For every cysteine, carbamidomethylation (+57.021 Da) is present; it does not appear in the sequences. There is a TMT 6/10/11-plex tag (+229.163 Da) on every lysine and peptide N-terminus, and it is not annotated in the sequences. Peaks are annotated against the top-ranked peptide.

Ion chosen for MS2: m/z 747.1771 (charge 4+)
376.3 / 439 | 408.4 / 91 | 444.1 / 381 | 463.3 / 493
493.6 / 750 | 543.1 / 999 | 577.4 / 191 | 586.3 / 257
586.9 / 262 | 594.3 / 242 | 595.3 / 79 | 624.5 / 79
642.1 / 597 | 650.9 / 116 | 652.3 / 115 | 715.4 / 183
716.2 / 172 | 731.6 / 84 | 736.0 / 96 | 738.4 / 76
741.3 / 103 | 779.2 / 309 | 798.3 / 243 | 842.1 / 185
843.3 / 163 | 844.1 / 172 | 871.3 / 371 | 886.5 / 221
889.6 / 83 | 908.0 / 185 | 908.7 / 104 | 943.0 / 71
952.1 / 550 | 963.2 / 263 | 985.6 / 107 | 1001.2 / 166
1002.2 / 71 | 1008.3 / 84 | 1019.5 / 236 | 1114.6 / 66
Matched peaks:
376.3 → y1
463.3 → y2
594.3 → y3
741.3 → y4
779.2 → y11^2+
843.3 → y12^2+
908.0 → y13^2+
1001.2 → y15^2+
652.3 → b4
408.4 → b5^2+
886.5 → b6
985.6 → b7
493.6 → b7^2+
543.1 → b8^2+
715.4 → b11^2+
1008.3 → b16^2+
624.5 → a4
595.3 → y3 13C
Top hit: LVPLYAVVSEEPIYIVTEFMSK
Posterior probability: 90%
Alternative assignments: n/a
Formula: C136[13C]8H227N25[15N]2O38S | Monoisotopic mass: 2984.6590 Da | Error: +6.8 ppm | Explained intensity: 51% | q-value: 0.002 | Source protein: Tyrosine-protein kinase Yes (YES1, P07947) | Protein positions: 332-353 | Observed mass: 2984.679 Da

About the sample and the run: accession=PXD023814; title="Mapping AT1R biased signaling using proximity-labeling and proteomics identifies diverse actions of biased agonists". Source organism: Homo sapiens. Sample details: material: cells (streptavidin-enriched proximity-labeled proteins); genotype: doxycycline-inducible AT1R-APEX overexpression; extract: biotin-streptavidin enrichment; method: TMT multiplexed labeling, Orbitrap. Digested with trypsin. Ions fragmented via CID. Expect fragment mass errors of up to 0.5 m/z.